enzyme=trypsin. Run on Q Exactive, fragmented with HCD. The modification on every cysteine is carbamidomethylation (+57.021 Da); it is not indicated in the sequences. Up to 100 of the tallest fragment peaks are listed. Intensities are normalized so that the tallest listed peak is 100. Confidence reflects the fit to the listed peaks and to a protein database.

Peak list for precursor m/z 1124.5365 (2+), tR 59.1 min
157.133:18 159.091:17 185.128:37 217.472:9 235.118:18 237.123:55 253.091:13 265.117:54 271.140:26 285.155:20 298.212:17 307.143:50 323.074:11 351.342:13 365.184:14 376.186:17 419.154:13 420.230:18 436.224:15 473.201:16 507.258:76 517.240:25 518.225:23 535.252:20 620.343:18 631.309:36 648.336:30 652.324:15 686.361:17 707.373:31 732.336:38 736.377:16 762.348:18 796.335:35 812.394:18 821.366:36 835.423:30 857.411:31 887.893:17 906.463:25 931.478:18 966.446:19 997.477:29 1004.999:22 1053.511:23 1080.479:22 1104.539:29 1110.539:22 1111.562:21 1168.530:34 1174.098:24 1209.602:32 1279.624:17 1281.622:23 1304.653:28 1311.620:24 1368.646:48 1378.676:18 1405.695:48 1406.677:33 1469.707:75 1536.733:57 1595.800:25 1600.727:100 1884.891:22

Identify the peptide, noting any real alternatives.
TYVGNIMTSLDM[Oxidation]AGASISLCK
Posterior probability: 0.99

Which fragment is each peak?
- a(2), 237.123
- b(2), 265.117
- int. VGN, 271.140
- int. GNI, 285.155
- y(2), 307.143
- y(3), 420.230
- y(4), 507.258
- b(5)-H2O, 517.240
- b(5)-NH3, 518.225
- b(5), 535.252
- y(5), 620.343
- b(6)-NH3, 631.309
- b(6), 648.336
- y(6), 707.373
- b(7)-NH3, 762.348
- y(8), 835.423
- y(16)²⁺, 857.411
- y(9), 906.463
- y(10), 1053.511
- y(11)-CH4SO, 1104.539
- y(11), 1168.530
- y(12), 1281.622
- y(13)-CH4SO, 1304.653
- y(13), 1368.646
- y(14)-CH4SO, 1405.695
- y(14), 1469.707
- y(15)-CH4SO, 1536.733
- y(15), 1600.727
- y(18), 1884.891

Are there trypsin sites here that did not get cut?
There are none.